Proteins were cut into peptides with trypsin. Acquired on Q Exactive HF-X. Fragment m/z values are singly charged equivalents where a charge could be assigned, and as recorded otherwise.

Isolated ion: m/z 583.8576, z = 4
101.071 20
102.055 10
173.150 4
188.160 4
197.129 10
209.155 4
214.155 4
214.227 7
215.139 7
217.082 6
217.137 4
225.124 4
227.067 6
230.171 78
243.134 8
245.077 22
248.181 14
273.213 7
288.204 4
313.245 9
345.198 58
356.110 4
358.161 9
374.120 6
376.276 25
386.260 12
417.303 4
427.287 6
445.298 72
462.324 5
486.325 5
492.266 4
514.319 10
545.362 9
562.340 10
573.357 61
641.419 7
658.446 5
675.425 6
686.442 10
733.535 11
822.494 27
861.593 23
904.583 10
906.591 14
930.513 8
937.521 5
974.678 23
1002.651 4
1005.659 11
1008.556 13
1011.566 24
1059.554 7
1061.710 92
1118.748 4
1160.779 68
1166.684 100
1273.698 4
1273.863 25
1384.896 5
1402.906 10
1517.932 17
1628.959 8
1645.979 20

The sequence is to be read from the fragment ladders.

The precursor sits at m/z 583.8576 with charge 4+, so the neutral mass is 2331.401 Da.

The y series is read from the C-terminus and starts from water plus a proton (19.018):
y1 376.276: +357.258 = K(+229.16)
y2 733.535: +357.259 = K(+229.16)
y3 861.593: +128.058 = Q
y4 974.678: +113.085 = L/I
y5 1061.710: +87.032 = S
y6 1160.779: +99.069 = V
y7 1273.863: +113.084 = L/I
y8 1402.906: +129.043 = E
y9 1517.932: +115.026 = D
Subtract the last y ion from the whole peptide (MH+): 814.48 = a stretch of undetermined residues

The b-ion series, read from the N-terminus, with a start of 1.007 (one proton):
b2 445.298: +444.291 = a gap (could be K(+229.16) + S, in either order)
b3 573.357: +128.059 = Q
b4 686.442: +113.085 = L/I
b6 930.513: +244.071 = a gap (could be D + E, or M(+15.99) + P, in either order)
b7 1059.554: +129.041 = E

From b 686.442, y 1517.932 and the neutral mass: 129.04 = E

These singly charged ions give only part of the sequence: {444.291}QLEDELVSLQK[TMT6plex]K[TMT6plex]. I and L are not distinguished.

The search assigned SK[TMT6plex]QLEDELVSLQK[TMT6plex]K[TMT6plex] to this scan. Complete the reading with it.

SK[TMT6plex] accounts for the 444.291 gap (calc. 444.290).
Whole peptide: calculated 2331.398 Da, measured 2331.401.

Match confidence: 99%
Labelled peaks: 101.071 -> immonium Q | 102.055 -> immonium E | 215.139 -> int(LE-CO) | 217.082 -> int(ED-CO) | 225.124 -> int(LE-H2O) | 227.067 -> int(ED-H2O) | 230.171 -> whole tag | 243.134 -> int(LE) | 245.077 -> int(ED) | 356.110 -> int(EDE-H2O) | 358.161 -> int(LED) | 374.120 -> int(EDE) | 376.276 -> y1 | 417.303 -> a2 | 427.287 -> b2-H2O | 445.298 -> b2 | 486.325 -> int(K[TMT6plex]Q) | 545.362 -> a3 | 573.357 -> b3 | 658.446 -> a4 | 686.442 -> b4 | 733.535 -> y2 | 861.593 -> y3 | 930.513 -> b6 | 974.678 -> y4 | 1059.554 -> b7 | 1061.710 -> y5 | 1160.779 -> y6 | 1273.863 -> y7 | 1384.896 -> y8-H2O | 1402.906 -> y8 | 1517.932 -> y9 | 1628.959 -> y10-H2O